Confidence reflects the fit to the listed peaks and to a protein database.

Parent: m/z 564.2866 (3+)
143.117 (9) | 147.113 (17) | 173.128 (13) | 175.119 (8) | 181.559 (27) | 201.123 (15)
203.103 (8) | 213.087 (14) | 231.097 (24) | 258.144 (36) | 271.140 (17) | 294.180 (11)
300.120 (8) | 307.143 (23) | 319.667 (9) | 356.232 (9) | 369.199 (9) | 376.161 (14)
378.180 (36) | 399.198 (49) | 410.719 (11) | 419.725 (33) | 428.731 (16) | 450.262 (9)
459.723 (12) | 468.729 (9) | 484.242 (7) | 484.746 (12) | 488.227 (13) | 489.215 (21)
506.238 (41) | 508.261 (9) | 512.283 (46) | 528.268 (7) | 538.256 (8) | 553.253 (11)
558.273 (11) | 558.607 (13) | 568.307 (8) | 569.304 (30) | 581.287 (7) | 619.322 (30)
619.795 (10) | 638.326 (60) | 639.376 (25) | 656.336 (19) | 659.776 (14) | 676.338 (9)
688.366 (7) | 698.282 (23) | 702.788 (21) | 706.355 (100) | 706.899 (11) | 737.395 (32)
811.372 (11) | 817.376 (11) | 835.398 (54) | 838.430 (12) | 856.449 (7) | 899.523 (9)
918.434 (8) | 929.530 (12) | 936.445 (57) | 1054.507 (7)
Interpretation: [Carbamidomethyl]-VNQIGSVTESLQAC[Carbamidomethyl]K
Match confidence: doubtful
Could also be: [Carbamidomethyl]-VNQIGSVTESIQAC[Carbamidomethyl]K, doubtful
Leucine and isoleucine cannot be told apart here.
Neutral mass: 1689.838 Da
Identified fragments, assuming the first: 706.355 is y6, 638.326 is b6-H2O, 936.445 is y8, 835.398 is y7, 399.198 is b3, 512.283 is b4, 506.238 is y4, 258.144 is internal IGS, 378.180 is y3, 737.395 is b7-H2O, 569.304 is b5, 619.322 is y5, 231.097 is internal TE, 307.143 is y2, 489.215 is y4-NH3, 656.336 is b6, 271.140 is b2, 147.113 is y1, 201.123 is internal VT, 213.087 is internal TE-H2O, 558.607 is parent-NH3+++, 488.227 is y4-H2O, 173.128 is internal VT-CO, 459.723 is y8-H2O++, 468.729 is y8++, 203.103 is internal TE-CO, 918.434 is y8-H2O, 1054.507 is b10-H2O, 856.449 is b8, 581.287 is y11-H2O++

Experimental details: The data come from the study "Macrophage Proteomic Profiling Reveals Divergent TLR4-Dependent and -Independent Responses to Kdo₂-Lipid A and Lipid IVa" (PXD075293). Derived from Mus musculus. Sample conditions: strain: immortalized bone-marrow-derived macrophages (iBMDM); material: cells; genotype: wild type; treatment: Pam3CSK4 priming then transfected Kdo2-lipid A (double stimulation); time: 6 h priming then 24 h transfection. Peptides were generated by digestion with trypsin. Tandem mass spectra were obtained on LTQ Orbitrap Elite by means of HCD fragmentation.